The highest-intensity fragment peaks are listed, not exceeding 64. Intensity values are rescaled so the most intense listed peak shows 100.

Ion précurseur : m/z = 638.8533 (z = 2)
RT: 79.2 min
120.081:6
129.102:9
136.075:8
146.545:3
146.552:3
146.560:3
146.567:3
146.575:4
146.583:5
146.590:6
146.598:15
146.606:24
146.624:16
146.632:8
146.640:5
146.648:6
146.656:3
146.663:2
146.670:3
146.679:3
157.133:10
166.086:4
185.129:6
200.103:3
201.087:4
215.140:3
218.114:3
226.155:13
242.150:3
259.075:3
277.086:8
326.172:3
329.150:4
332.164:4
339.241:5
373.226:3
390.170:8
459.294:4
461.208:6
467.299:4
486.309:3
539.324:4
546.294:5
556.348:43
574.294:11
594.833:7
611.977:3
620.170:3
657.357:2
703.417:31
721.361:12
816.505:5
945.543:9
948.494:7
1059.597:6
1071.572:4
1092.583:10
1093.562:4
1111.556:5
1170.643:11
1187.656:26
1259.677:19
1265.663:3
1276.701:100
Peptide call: ALM(+15.99)ELFPKLQA
Certainty: 99%
Runners-up: none found
Modified residues: oxidation on M3
Mass error: +1.8 ppm
Intensity explained: 58%
Taxon: Homo sapiens
Observed mass: 1275.692 Da
Fragment annotation:
120.081:6 immonium F
129.102:9 unassigned
136.075:8 unassigned
146.545:3 unassigned
146.552:3 unassigned
146.560:3 unassigned
146.567:3 unassigned
146.575:4 unassigned
146.583:5 unassigned
146.590:6 unassigned
146.598:15 unassigned
146.606:24 unassigned
146.624:16 unassigned
146.632:8 unassigned
146.640:5 unassigned
146.648:6 unassigned
146.656:3 unassigned
146.663:2 unassigned
146.670:3 unassigned
146.679:3 unassigned
157.133:10 a2
166.086:4 unassigned
185.129:6 b2
200.103:3 y2-H2O
201.087:4 y2-NH3
215.140:3 unassigned
218.114:3 y2
226.155:13 unassigned
242.150:3 unassigned
259.075:3 unassigned
277.086:8 unassigned
326.172:3 unassigned
329.150:4 unassigned
332.164:4 b3
339.241:5 internal-PKL
373.226:3 internal-FPK
390.170:8 internal-LM(+15.99)E
459.294:4 y4
461.208:6 b4
467.299:4 internal-PKLQ
486.309:3 internal-LFPK
539.324:4 y5-NH3
546.294:5 a5
556.348:43 y5
574.294:11 b5
594.833:7 unassigned
611.977:3 unassigned
620.170:3 unassigned
657.357:2 unassigned
703.417:31 y6
721.361:12 b6
816.505:5 y7
945.543:9 y8
948.494:7 unassigned
1059.597:6 b9
1071.572:4 unassigned
1092.583:10 y9
1093.562:4 unassigned
1111.556:5 unassigned
1170.643:11 unassigned
1187.656:26 b10
1259.677:19 unassigned
1265.663:3 unassigned
1276.701:100 prec

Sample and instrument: Organism(s): Homo sapiens. Sample conditions: run type: fraction series; strain: SK-N-MC expressing HLA-A*02:01; material: cells; health: Ewing sarcoma; treatment: untreated; extract: HLA class I peptides (bb7.2 immunoprecipitation); fraction: 8. Digestion protocol: none (no protease). These spectra were measured on Orbitrap Fusion.